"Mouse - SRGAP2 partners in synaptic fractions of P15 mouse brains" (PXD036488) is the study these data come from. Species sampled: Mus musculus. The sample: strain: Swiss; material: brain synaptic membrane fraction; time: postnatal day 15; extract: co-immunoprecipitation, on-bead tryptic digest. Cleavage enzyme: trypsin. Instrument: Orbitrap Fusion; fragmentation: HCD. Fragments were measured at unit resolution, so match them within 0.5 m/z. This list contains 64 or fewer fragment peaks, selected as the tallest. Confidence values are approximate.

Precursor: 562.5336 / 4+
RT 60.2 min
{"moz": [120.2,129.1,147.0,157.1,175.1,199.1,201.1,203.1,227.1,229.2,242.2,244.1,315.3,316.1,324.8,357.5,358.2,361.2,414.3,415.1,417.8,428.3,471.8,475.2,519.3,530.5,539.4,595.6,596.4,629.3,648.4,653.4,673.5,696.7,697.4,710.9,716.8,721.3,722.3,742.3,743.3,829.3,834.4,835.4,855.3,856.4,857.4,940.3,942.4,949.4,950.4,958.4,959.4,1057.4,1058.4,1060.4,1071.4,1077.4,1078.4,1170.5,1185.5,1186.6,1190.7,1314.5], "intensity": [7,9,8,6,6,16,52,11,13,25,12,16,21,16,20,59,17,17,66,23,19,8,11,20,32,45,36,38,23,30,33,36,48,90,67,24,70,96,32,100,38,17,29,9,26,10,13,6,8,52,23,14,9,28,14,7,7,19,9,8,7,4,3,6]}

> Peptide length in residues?
Residue count: 19.

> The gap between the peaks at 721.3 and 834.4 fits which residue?
The gap comes to 113.1. The residue that fits is leucine or isoleucine (L/I), residue mass 113.1.

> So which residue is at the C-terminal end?
Lysine, symbol K.

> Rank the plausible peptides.
VEERDLLSDLQDISDSERK - 99%

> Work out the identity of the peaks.
  129.1 y1-H2O
  147.0 y1
  201.1 a2
  229.2 b2
  315.3 b5²⁺
  358.2 b3
  361.2 y6²⁺
  417.8 y7²⁺
  428.3 b7²⁺
  471.8 b8²⁺
  475.2 y8²⁺
  519.3 y4
  539.4 y9²⁺
  595.6 y10²⁺
  629.3 b5
  653.4 y11²⁺
  696.7 y12²⁺
  716.8 y18³⁺
  721.3 y6
  722.3 y6 13C
  742.3 b6
  743.3 b6 13C
  834.4 y7
  835.4 y7 13C
  855.3 b7
  856.4 b7 13C
  942.4 b8
  949.4 y8
  950.4 y8 13C
  1057.4 b9
  1058.4 b9 13C
  1060.4 y9-NH3
  1077.4 y9
  1078.4 y9 13C
  1170.5 b10
  1190.7 y10

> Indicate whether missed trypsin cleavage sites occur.
Uncut after R4 and R18; total 2.

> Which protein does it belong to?
Cyclin-dependent kinase 11B (Cdk11b, P24788), residues 257 to 275.

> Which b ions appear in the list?
b2, b3, b5, b6, b7, b8, b9 and b10.

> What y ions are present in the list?
y1, y4, y6, y7, y8, y9, y10, y11, y12 and y18.